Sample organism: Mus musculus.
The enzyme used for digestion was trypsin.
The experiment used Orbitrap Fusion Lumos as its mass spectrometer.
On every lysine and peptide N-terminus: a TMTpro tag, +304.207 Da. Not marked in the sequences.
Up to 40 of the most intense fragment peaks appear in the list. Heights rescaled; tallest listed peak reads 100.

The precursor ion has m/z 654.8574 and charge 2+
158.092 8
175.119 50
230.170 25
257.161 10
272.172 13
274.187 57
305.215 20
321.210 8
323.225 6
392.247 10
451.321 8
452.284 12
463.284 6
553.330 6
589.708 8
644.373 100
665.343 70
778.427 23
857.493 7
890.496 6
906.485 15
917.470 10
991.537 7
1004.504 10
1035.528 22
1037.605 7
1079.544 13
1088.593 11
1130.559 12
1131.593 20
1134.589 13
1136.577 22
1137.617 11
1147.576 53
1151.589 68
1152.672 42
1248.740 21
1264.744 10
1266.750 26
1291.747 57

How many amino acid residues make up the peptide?
The peptide is 9 residues long.

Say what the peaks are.
y_1+ 175.119
y_2+ 274.187
y_5+ 644.373
y_8+ 917.470
b_1+ 392.247
b_2+ 463.284
b_4+ 665.343
b_5+ 778.427
b_6+ 906.485
b_7+ 1035.528
b_8+ 1134.589
y_1-NH3+ 158.092
y_2-NH3+ 257.161
cleaved tag 305.215

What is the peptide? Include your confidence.
SASDLQEVR
Confidence: near certain
Close rivals: n/a

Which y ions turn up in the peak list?
y1, y2, y5 and y8.

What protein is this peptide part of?
Zinc finger ZZ-type and EF-hand domain-containing protein 1 (Zzef1, Q5SSH7), residues 324 to 332.

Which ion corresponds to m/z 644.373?
Peak at m/z 644.373, assigned y_5+: the last 5 residues (LQEVR), charge 1+.

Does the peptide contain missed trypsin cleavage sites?
No site was missed.